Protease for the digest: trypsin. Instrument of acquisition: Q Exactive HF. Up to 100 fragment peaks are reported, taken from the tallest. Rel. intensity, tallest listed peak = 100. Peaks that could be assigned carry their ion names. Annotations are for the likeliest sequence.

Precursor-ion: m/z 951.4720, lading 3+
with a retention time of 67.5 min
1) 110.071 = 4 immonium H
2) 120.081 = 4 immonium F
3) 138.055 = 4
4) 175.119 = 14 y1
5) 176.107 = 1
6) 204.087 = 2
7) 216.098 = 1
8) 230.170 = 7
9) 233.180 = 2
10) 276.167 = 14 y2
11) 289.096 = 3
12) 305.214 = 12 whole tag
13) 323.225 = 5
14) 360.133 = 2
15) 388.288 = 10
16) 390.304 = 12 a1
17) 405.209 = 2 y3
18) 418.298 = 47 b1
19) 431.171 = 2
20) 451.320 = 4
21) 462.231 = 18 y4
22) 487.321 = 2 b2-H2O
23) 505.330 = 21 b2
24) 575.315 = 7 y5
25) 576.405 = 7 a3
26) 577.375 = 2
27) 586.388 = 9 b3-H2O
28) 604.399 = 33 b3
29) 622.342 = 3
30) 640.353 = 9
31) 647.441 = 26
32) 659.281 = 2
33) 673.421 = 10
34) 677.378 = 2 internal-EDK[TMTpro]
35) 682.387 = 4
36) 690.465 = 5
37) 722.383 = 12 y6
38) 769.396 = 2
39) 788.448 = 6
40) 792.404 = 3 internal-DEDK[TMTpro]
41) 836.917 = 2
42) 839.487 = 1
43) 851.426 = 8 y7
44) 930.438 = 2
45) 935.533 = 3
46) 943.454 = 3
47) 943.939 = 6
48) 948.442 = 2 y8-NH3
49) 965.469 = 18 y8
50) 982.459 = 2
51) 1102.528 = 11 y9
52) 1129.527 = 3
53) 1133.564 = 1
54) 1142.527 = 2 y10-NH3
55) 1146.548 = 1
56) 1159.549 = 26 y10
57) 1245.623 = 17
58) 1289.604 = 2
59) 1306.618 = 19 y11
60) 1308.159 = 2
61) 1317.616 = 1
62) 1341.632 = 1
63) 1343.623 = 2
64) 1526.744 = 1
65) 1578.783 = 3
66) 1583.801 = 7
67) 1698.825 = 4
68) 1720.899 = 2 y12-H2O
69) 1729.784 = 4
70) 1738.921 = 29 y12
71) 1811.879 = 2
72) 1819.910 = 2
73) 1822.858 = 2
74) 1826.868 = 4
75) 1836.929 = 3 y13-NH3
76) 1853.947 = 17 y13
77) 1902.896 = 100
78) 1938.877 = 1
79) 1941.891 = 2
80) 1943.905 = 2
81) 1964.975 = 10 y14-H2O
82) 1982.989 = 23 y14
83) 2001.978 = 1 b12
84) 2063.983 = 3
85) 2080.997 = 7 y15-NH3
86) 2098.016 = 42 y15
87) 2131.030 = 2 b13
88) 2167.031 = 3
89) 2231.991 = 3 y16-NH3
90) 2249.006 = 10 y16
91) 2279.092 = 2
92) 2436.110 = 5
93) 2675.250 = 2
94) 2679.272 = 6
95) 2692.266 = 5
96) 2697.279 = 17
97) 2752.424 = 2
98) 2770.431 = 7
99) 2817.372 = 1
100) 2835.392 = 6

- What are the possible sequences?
  [TMTpro]-ISVC[Trioxidation]DEDK[TMTpro]FGHNEFIGETR (confidence 90%)

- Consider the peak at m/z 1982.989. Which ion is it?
  m/z 1982.989 is assigned as y14, that is, the last 14 residues (EDKFGHNEFIGETR), charge 1+.